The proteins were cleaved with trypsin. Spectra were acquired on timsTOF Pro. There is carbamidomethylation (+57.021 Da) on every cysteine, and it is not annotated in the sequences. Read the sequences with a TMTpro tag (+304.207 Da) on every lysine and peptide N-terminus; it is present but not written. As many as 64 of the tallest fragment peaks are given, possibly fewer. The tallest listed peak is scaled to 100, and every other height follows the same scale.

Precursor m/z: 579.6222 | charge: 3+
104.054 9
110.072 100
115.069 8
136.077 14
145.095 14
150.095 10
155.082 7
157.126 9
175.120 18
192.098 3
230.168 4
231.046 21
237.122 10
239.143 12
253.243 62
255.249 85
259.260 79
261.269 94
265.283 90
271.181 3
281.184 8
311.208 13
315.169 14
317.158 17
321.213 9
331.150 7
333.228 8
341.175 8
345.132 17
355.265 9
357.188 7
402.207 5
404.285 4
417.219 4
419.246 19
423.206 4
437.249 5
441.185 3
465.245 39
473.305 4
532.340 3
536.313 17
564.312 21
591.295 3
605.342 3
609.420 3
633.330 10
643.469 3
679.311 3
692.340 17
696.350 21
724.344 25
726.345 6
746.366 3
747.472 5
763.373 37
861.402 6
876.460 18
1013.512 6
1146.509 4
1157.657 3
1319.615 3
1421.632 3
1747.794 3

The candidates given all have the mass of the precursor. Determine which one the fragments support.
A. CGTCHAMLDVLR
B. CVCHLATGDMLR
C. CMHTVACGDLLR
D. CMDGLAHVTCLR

Answer: B

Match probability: 0.99
Interpreted peaks:
  104.054 immonium M
  110.072 immonium H
  175.120 y1
  271.181 y2-NH3
  419.246 y3
  437.249 a1
  465.245 b1
  536.313 a2
  564.312 b2
  591.295 y5
  692.340 y6
  696.350 a3
  724.344 b3
  763.373 y7
  861.402 b4
  876.460 y8
  1013.512 y9